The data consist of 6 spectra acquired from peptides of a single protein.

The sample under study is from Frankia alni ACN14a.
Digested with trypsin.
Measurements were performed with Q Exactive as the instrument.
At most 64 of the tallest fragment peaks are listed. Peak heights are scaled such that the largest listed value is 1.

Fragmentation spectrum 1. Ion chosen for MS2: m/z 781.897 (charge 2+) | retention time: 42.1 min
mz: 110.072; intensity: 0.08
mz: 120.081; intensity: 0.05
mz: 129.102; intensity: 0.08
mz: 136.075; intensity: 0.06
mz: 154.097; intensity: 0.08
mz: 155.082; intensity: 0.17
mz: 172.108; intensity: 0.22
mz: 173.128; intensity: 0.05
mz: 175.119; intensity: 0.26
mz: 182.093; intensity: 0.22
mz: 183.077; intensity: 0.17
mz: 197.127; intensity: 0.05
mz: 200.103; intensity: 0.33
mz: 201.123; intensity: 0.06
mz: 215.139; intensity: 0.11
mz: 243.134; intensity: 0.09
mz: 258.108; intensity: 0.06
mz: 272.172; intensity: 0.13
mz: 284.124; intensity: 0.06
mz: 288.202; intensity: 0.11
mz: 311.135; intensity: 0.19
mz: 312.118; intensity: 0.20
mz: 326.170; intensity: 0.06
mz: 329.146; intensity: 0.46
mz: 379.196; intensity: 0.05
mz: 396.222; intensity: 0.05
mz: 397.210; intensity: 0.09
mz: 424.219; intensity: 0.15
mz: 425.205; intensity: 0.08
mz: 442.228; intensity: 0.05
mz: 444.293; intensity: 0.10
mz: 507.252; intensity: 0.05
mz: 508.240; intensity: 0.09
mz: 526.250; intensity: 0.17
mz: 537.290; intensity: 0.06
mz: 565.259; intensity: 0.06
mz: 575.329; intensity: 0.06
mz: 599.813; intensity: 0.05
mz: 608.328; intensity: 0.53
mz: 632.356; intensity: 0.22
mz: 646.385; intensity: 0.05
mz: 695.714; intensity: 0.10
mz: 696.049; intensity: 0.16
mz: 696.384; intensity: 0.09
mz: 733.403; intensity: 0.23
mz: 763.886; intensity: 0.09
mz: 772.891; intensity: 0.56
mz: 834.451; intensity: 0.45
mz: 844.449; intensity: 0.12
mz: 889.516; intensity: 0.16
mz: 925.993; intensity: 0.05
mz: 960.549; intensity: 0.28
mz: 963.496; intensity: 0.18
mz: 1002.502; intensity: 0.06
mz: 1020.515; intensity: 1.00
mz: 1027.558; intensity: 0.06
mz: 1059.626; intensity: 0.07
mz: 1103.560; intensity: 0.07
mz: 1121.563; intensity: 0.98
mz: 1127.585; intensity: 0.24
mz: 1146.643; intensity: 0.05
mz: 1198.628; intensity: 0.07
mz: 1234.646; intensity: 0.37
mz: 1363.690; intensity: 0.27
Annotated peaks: a2 (172.108), y1 (175.119), b2-H2O (182.093), b2-NH3 (183.077), LT-H2O internal (197.127), b2 (200.103), LT internal (215.139), EL internal (243.134), y2 (288.202), b3-H2O (311.135), b3-NH3 (312.118), b3 (329.146), b4-H2O (424.219), b4-NH3 (425.205), b4 (442.228), y4 (444.293), b5-NH3 (526.250), y5 (575.329), y6 (632.356), y7 (733.403), precursor-H2O 2+ (772.891), y8 (834.451), y9 (963.496), y10-H2O (1002.502), y10 (1020.515), y11-H2O (1103.560), y11 (1121.563), y12 (1234.646), y13 (1363.690)
Top candidate: QAELTGETTGMGVLR
Estimated confidence: 99%
Further peaks fit a co-eluting peptide: TTTNSVAGSVGSITLR (2+, m/z 782.42): y6 (646.385), y9 (889.516), y10 (960.549), y12 (1146.643)

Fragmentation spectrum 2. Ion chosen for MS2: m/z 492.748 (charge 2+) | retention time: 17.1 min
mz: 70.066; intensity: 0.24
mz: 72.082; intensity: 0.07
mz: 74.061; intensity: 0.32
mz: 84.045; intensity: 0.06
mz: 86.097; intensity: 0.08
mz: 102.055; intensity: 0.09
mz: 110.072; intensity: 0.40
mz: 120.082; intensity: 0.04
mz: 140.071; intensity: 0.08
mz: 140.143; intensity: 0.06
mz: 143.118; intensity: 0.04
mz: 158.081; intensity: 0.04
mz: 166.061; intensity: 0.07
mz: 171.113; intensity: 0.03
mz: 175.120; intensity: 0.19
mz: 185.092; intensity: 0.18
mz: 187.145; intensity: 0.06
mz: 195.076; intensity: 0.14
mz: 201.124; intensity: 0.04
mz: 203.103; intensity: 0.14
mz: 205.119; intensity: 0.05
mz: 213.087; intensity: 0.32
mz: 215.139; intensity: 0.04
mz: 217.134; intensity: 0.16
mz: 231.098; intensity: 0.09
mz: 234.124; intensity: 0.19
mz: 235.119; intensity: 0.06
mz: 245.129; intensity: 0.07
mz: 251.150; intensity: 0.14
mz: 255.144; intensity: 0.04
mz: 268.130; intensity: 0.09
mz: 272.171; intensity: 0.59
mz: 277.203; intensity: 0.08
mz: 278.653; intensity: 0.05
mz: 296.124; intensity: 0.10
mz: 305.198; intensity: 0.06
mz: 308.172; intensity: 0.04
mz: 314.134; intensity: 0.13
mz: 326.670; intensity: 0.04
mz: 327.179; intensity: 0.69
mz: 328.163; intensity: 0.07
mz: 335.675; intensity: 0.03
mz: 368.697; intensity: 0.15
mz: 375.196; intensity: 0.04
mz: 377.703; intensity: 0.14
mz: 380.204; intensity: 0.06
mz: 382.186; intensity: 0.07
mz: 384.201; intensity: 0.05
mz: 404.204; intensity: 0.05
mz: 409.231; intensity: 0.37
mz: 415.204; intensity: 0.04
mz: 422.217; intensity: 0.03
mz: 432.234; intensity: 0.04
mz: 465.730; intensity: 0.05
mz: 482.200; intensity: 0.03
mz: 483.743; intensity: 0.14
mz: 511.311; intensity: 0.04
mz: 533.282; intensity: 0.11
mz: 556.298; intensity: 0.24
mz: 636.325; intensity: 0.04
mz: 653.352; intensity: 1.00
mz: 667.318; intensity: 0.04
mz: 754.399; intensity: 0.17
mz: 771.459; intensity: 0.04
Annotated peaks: imm P (70.066), imm T (74.061), imm E-H2O (84.045), a1 (102.055), imm H (110.072), imm F (120.082), y1 (175.120), a2 (203.103), b2-H2O (213.087), PF-CO internal (217.134), b2 (231.098), HP internal (235.119), PF internal (245.129), y2-NH3 (255.144), y2 (272.171), y4 2+ (278.653), b3-H2O (314.134), y5 2+ (327.179), y6-H2O 2+ (368.697), y6 2+ (377.703), PFH internal (382.186), y3 (409.231), precursor-H2O 2+ (483.743), y4 (556.298), y5-NH3 (636.325), y5 (653.352), y6 (754.399)
Top candidate: ETTPFHPR
Estimated confidence: 99%

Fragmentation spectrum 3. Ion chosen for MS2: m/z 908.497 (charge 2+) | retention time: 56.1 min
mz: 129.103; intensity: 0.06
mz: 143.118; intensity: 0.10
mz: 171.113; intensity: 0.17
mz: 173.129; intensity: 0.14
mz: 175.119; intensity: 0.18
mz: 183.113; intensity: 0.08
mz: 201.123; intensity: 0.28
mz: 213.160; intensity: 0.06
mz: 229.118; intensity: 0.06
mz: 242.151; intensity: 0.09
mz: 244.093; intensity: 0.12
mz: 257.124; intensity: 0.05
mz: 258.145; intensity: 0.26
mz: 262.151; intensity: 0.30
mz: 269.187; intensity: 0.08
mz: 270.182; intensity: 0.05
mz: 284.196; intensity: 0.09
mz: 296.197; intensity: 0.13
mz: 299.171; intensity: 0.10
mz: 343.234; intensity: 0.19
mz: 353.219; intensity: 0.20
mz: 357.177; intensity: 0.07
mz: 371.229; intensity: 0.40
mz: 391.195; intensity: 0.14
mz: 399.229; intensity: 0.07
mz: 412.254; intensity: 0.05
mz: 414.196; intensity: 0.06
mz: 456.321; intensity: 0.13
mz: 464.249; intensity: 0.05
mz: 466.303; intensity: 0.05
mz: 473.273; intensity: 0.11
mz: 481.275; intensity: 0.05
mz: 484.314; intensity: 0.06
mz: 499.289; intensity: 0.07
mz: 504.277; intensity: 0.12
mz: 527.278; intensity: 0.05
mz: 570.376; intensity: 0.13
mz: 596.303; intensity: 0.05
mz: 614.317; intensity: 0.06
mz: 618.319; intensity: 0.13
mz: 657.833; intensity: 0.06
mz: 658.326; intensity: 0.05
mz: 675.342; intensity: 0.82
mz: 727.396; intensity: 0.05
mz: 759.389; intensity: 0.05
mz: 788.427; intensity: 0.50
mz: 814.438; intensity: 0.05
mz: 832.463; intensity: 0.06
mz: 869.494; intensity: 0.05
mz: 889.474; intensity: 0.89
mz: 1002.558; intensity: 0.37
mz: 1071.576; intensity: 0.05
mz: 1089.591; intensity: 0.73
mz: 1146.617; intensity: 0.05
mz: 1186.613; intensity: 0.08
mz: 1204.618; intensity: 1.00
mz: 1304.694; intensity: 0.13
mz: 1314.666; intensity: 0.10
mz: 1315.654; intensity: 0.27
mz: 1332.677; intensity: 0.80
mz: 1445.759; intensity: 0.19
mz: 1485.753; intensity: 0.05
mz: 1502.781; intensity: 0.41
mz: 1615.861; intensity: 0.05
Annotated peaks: LG-CO internal (143.118), LG internal (171.113), a2 (173.129), y1 (175.119), b2-H2O (183.113), b2 (201.123), LQ internal (242.151), QD internal (244.093), SLG internal (258.145), y2 (262.151), LGL internal (284.196), b3-H2O (296.197), GLQ internal (299.171), a4 (343.234), b4-H2O (353.219), LQD internal (357.177), b4 (371.229), y3 (391.195), LGLQ internal (412.254), GLQD internal (414.196), a5 (456.321), b5-H2O (466.303), b5 (484.314), y4 (504.277), y5 (618.319), y12-H2O 2+ (657.833), y6 (675.342), b7 (727.396), y7 (788.427), b8 (814.438), y8 (889.474), y9 (1002.558), y10-H2O (1071.576), y10 (1089.591), y11-H2O (1186.613), y11 (1204.618), y12-H2O (1314.666), y12-NH3 (1315.654), y12 (1332.677), y13 (1445.759), y14-NH3 (1485.753), y14 (1502.781), y15 (1615.861)
Top candidate: ISLGLQDSLTLGNLESR
Estimated confidence: 99%

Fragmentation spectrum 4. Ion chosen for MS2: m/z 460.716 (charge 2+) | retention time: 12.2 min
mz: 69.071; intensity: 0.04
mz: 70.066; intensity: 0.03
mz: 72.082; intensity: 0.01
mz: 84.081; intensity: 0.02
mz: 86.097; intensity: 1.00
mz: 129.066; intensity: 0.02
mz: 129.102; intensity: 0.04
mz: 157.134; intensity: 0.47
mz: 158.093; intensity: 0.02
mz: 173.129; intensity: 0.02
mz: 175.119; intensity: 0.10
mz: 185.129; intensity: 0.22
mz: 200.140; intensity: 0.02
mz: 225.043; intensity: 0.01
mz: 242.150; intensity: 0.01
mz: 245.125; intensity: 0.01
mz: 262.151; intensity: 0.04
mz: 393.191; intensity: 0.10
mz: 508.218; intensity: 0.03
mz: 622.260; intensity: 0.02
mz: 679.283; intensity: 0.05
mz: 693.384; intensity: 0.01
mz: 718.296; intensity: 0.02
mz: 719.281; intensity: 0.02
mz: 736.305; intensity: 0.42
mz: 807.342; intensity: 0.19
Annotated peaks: imm L/I (86.097), AG internal (129.066), a2 (157.134), y1-NH3 (158.093), y1 (175.119), b2 (185.129), b3 (242.150), y2-NH3 (245.125), y2 (262.151), y3 (393.191), y4 (508.218), y5 (622.260), y6 (679.283), y7-H2O (718.296), y7-NH3 (719.281), y7 (736.305), y8 (807.342)
Top candidate: IAGGNDMSR
Estimated confidence: 99%

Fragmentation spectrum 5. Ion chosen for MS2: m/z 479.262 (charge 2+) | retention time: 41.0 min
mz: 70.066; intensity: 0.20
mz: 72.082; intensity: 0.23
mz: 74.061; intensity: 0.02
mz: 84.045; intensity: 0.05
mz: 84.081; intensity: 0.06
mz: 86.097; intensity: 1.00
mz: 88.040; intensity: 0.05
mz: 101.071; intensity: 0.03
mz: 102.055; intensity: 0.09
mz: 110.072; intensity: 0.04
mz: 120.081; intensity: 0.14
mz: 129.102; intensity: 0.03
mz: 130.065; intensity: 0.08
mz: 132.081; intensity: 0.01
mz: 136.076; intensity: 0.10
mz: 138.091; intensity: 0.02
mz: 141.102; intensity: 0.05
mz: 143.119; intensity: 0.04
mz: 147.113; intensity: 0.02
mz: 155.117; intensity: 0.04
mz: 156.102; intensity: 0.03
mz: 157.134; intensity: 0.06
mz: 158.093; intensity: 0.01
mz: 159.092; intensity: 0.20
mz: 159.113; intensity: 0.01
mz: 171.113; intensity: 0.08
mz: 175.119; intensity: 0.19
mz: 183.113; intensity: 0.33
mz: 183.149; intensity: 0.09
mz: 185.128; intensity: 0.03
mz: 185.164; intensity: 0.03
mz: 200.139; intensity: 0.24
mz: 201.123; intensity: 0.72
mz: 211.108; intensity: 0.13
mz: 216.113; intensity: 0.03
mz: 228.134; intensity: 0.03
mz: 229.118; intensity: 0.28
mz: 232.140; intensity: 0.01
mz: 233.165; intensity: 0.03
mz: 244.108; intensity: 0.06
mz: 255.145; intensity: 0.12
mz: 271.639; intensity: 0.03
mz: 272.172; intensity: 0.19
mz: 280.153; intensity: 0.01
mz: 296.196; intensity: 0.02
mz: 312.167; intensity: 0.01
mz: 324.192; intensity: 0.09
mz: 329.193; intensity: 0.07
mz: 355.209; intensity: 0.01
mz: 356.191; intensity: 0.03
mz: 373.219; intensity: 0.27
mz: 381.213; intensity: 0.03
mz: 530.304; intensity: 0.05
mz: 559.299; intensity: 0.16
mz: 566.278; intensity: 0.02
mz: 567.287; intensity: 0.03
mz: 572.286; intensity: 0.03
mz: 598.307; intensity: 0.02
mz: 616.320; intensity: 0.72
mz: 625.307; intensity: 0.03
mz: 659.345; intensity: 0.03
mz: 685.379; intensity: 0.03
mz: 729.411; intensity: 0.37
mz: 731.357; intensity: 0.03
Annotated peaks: imm P (70.066), imm V (72.082), imm T (74.061), imm E-H2O (84.045), imm L/I (86.097), a1 (102.055), LG-CO internal (143.119), y1-NH3 (158.093), imm W (159.092), LG internal (171.113), y1 (175.119), a2 (201.123), b2-H2O (211.108), GW-CO internal (216.113), b2 (229.118), GW internal (244.108), y2-NH3 (255.145), y4-NH3 2+ (271.639), y2 (272.172), y4 2+ (280.153), b3-H2O (324.192), y3-H2O (355.209), y3-NH3 (356.191), y3 (373.219), b4-H2O (381.213), y4 (559.299), b5-H2O (567.287), y5-H2O (598.307), y5 (616.320), y6 (729.411)
Top candidate: EVLGWTPR
Estimated confidence: 99%

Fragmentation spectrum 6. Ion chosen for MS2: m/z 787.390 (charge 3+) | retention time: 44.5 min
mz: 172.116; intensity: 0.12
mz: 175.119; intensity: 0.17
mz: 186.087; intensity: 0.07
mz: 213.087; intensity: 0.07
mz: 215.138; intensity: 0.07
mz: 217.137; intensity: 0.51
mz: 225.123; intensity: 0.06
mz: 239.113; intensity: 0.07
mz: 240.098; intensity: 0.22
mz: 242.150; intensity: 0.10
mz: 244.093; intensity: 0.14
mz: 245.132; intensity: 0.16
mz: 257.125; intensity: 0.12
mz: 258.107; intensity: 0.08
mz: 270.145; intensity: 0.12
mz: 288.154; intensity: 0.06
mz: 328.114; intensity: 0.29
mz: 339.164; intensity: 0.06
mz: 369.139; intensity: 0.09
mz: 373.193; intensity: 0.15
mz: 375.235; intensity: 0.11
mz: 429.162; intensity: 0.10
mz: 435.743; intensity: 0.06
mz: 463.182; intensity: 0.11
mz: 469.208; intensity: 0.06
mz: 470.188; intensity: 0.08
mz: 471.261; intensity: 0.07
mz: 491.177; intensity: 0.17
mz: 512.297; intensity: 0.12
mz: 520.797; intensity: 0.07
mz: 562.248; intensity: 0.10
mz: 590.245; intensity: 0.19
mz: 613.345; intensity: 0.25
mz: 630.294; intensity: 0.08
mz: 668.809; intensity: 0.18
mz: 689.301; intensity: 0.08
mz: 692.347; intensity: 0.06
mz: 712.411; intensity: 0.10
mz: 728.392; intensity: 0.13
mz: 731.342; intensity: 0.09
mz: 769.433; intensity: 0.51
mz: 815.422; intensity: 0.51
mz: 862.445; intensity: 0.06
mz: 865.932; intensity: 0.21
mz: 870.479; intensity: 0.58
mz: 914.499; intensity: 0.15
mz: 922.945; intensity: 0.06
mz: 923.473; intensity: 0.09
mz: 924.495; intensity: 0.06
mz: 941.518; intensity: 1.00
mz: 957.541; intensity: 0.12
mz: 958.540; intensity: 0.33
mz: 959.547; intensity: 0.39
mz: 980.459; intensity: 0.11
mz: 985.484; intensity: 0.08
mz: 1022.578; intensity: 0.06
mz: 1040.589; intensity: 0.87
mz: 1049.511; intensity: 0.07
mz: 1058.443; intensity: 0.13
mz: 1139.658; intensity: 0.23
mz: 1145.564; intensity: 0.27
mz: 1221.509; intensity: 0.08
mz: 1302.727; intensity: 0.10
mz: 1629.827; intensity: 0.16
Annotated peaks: y1 (175.119), PD internal (213.087), a2 (217.137), TH internal (239.113), QE-H2O internal (240.098), LQ internal (242.150), b2 (245.132), QQ internal (257.125), QE internal (258.107), PDD internal (328.114), b3 (373.193), y3 (375.235), TPDD internal (429.162), y8 2+ (435.743), y9 2+ (471.261), PDDY internal (491.177), y4 (512.297), y10 2+ (520.797), PDDYV internal (590.245), y5 (613.345), b5 (630.294), y6 (712.411), b6 (731.342), y7 (769.433), y15 2+ (815.422), y16 2+ (865.932), y8 (870.479), y9-NH3 (924.495), y9 (941.518), y18-H2O 2+ (985.484), y10-H2O (1022.578), y10 (1040.589), y19-H2O 2+ (1049.511), b9 (1058.443), y11 (1139.658), b10 (1221.509), y12 (1302.727), y15 (1629.827)
Top candidate: MLQQETPDDYVVATGVTHSIR
Estimated confidence: 99%

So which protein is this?
GDP-mannose 4,6-dehydratase (gmd, Q0RP29).

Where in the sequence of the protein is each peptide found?
QAELTGETTGMGVLR (125-139), IAGGNDMSR (146-154), ETTPFHPR (176-183), ISLGLQDSLTLGNLESR (237-253), MLQQETPDDYVVATGVTHSIR (269-289), EVLGWTPR (332-339).

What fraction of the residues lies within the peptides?
16% (78 of 493 residues).